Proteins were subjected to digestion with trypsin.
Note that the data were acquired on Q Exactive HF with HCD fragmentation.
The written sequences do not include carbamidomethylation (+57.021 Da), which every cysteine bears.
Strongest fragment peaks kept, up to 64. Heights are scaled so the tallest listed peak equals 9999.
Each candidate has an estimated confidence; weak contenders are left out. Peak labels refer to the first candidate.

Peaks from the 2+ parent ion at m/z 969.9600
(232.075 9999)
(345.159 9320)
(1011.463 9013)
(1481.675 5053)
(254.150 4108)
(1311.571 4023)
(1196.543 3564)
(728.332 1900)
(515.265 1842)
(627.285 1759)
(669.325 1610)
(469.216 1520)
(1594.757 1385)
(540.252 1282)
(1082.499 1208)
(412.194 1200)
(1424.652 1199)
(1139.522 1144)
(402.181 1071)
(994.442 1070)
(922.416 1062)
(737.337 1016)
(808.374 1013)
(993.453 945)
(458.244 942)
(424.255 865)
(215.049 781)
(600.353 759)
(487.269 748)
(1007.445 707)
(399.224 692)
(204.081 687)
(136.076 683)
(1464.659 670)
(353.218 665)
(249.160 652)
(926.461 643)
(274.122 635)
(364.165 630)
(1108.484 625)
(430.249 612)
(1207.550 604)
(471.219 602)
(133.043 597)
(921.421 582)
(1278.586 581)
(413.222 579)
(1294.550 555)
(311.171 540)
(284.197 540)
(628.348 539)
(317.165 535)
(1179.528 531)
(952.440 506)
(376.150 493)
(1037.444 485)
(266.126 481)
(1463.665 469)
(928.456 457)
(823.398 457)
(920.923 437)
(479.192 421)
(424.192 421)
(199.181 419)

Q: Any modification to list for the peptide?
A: None.

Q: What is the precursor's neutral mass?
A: First m/z − 1.00728, then × 2: 1937.905 Da.

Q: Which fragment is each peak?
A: 412.194 = y4 | 469.216 = y5 | 540.252 = y6 | 627.285 = y7 | 728.332 = y8 | 1011.463 = y10 | 1082.499 = y11 | 1139.522 = y12 | 1196.543 = y13 | 1311.571 = y14 | 1424.652 = y15 | 1481.675 = y16 | 1594.757 = y17 | 232.075 = b2 | 345.159 = b3 | 458.244 = b4 | 515.265 = b5 | 628.348 = b6 | 928.456 = b10 | 993.453 = y10-18 | 994.442 = y10-17 | 1179.528 = y13-17 | 1294.550 = y14-17 | 1463.665 = y16-18 | 1464.659 = y16-17 | 204.081 = a2 | 317.165 = a3 | 430.249 = a4 | 487.269 = a5 | 600.353 = a6 | 266.126 = int. AGH | 274.122 = int. CI | 284.197 = int. IIG | 399.224 = int. IGLD | 133.043 = imm C(cam)

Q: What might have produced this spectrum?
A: ACIIGLDGGAPWTSAGHANA
Reliability: 0.99

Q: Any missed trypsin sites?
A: None.